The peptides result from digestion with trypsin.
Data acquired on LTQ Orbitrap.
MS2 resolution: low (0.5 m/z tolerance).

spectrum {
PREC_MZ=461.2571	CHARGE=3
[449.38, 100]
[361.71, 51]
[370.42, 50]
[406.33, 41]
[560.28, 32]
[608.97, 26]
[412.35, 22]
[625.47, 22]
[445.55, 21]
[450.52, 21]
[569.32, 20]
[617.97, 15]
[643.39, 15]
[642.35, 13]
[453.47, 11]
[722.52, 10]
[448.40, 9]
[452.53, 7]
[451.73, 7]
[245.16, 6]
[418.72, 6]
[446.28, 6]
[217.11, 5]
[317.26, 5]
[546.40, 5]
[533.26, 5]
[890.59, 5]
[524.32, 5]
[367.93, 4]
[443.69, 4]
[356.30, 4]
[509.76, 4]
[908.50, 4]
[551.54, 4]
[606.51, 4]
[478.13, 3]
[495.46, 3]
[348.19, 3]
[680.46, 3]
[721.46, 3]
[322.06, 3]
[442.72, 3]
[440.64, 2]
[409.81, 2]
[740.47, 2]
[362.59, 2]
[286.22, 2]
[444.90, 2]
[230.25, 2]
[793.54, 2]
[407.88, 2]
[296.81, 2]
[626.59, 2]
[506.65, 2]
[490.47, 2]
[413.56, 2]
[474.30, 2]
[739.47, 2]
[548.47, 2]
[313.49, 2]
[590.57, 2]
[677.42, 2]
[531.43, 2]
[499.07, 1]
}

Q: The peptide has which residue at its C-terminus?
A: Arginine (R)

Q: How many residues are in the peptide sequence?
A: Peptide length = 13 residues.

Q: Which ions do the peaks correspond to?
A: {"370.42": "b(7)(2+)", "406.33": "y(8)(2+)", "608.97": "y(12)-H2O(2+)", "412.35": "y(12)(3+)", "625.47": "y(6)-H2O or b(6)-NH3", "617.97": "y(12)(2+)", "643.39": "y(6)", "642.35": "b(6)", "722.52": "y(7)-H2O or b(7)-NH3", "245.16": "b(2)", "418.72": "b(8)(2+)", "217.11": "a(2)", "317.26": "y(3)", "546.40": "y(5)", "533.26": "b(10)(2+)", "908.50": "y(9)", "721.46": "b(7)-H2O", "740.47": "y(7)", "286.22": "b(5)(2+)", "474.30": "b(4)", "739.47": "b(7)"}

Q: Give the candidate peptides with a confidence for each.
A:
* FPTKPAPPTQAAR	99%

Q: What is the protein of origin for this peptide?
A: Os01g0721900 protein (P0690B02.26-1, A0A0P0V7J8), residues 58 to 70.